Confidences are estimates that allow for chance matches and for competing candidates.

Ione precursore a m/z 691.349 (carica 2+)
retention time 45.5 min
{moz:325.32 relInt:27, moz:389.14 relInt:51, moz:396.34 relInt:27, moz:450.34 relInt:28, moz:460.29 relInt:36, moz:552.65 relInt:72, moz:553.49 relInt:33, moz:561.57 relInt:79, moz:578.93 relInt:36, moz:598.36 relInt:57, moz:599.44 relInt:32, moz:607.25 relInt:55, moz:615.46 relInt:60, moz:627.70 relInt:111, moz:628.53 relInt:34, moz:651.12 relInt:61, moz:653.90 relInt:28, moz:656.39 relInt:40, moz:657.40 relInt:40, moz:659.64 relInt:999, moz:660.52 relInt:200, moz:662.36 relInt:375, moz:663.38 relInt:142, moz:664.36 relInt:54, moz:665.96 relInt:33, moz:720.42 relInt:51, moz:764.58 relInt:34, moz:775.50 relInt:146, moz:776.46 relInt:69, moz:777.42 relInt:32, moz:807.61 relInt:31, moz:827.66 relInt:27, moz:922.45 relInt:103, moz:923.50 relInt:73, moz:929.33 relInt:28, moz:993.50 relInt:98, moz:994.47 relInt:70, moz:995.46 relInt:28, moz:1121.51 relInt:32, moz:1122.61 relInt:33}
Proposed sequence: M[Oxidation]LQAFLPDM[Oxidation]KR
Match confidence: firm
Formula: C60H100N16O17S2
Theoretical neutral mass: 1380.6894 Da
Intensity explained: 37%
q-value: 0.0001
Residues whose order the peaks leave open: M1-L2, P7-D8, M9-R11
Marked peaks:
{moz:325.32 relInt:27 label:?, moz:389.14 relInt:51 label:b3, moz:396.34 relInt:27 label:?, moz:450.34 relInt:28 label:y3, moz:460.29 relInt:36 label:b4, moz:552.65 relInt:72 label:?, moz:553.49 relInt:33 label:?, moz:561.57 relInt:79 label:?, moz:578.93 relInt:36 label:?, moz:598.36 relInt:57 label:?, moz:599.44 relInt:32 label:?, moz:607.25 relInt:55 label:b5, moz:615.46 relInt:60 label:?, moz:627.70 relInt:111 label:?, moz:628.53 relInt:34 label:?, moz:651.12 relInt:61 label:?, moz:653.90 relInt:28 label:?, moz:656.39 relInt:40 label:?, moz:657.40 relInt:40 label:?, moz:659.64 relInt:999 label:?, moz:660.52 relInt:200 label:?, moz:662.36 relInt:375 label:y5, moz:663.38 relInt:142 label:y5 isotope, moz:664.36 relInt:54 label:?, moz:665.96 relInt:33 label:?, moz:720.42 relInt:51 label:b6, moz:764.58 relInt:34 label:?, moz:775.50 relInt:146 label:y6, moz:776.46 relInt:69 label:y6 isotope, moz:777.42 relInt:32 label:?, moz:807.61 relInt:31 label:?, moz:827.66 relInt:27 label:?, moz:922.45 relInt:103 label:y7, moz:923.50 relInt:73 label:y7 isotope, moz:929.33 relInt:28 label:?, moz:993.50 relInt:98 label:y8, moz:994.47 relInt:70 label:y8 isotope, moz:995.46 relInt:28 label:?, moz:1121.51 relInt:32 label:y9, moz:1122.61 relInt:33 label:?}

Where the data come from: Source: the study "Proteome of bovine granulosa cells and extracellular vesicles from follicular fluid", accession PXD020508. Sample origin: Bos taurus. Recorded for this sample: material: granulosa cells; setting: small antral follicles 3-6 mm; extract: SDS-PAGE 10 bands, in-gel trypsin digest. Peptides were produced with trypsin as the protease. Measured on LTQ Orbitrap Velos. Expect fragment mass errors of up to 0.5 m/z.